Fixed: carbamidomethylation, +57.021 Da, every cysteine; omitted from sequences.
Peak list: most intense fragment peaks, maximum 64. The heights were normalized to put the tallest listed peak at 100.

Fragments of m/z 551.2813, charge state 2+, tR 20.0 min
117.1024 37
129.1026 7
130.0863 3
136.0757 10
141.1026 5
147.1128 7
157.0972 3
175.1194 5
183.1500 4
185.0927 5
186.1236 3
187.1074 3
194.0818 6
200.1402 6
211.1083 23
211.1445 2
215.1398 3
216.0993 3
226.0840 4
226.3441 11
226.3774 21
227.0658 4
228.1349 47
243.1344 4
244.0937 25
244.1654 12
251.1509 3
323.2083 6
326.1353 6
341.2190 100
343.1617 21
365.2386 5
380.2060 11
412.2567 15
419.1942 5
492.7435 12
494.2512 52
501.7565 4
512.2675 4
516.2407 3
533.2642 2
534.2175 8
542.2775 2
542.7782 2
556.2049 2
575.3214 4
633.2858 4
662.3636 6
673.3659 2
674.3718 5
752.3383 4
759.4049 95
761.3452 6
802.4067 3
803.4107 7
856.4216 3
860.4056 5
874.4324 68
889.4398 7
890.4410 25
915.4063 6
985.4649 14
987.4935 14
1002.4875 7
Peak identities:
129.10 y1-H2O
130.09 y1-NH3
136.08 imm. Y
147.11 y1
157.10 int PS-CO
185.09 int PS
200.14 a2
211.11 b2-NH3
216.10 int QD-CO
228.13 b2
244.09 int QD
244.17 y2
323.21 y3-H2O
326.14 b3-NH3
341.22 y3
343.16 b3
380.21 y7++
412.26 y4
419.19 int PSYA
492.74 y9-H2O++
542.28 prec-H2O++
542.78 prec-H2O++ M+1
575.32 y5
759.40 y7
761.35 b7
856.42 y8-H2O
874.43 y8
985.46 y9-NH3
1002.49 y9
Interpretation: VQDPSYAPPK - 99%
Molecular formula: C50H76N12O16
Explained intensity: 65%
Cleavages seen: 8 of 9
Precursor neutral mass: 1100.548 Da

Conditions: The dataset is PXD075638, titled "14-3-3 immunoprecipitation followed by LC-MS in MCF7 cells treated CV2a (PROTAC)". The biological source of the sample is Homo sapiens. Experimental condition: strain: MCF7; material: cells; extract: pan-14-3-3 immunoprecipitation. Peptides were generated by digestion with trypsin. Fragmentation by HCD; spectra measured on Orbitrap Exploris 480.